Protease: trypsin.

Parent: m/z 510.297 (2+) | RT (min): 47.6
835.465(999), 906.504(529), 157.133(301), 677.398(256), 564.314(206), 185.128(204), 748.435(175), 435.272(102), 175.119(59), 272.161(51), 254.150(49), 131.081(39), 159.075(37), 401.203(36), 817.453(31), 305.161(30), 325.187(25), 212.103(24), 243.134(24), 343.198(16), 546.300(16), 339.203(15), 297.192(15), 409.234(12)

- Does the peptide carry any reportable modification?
  Nope.

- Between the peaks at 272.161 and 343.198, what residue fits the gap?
  Taking the difference yields 71.037, in agreement with alanine (A), residue mass 71.037.

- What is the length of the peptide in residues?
  The peptide is 9 residues long.

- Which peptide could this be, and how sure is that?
  1) IASALEIFR - confident, 99%

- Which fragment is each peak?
    131.081 internal-AS-CO
  157.133 a2
  159.075 internal-AS
  175.119 y1
  185.128 b2
  243.134 internal-LE
  254.150 b3-H2O
  272.161 b3
  305.161 y2-NH3
  325.187 b4-H2O
  339.203 y5^2
  343.198 b4
  401.203 internal-SALE
  409.234 y7-H2O^2
  435.272 y3
  546.300 y4-H2O
  564.314 y4
  677.398 y5
  748.435 y6
  817.453 y7-H2O
  835.465 y7
  906.504 y8

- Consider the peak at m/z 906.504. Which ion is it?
  For m/z 906.504, the assignment is y8: the last 8 residues (ASALEIFR), charge 1+.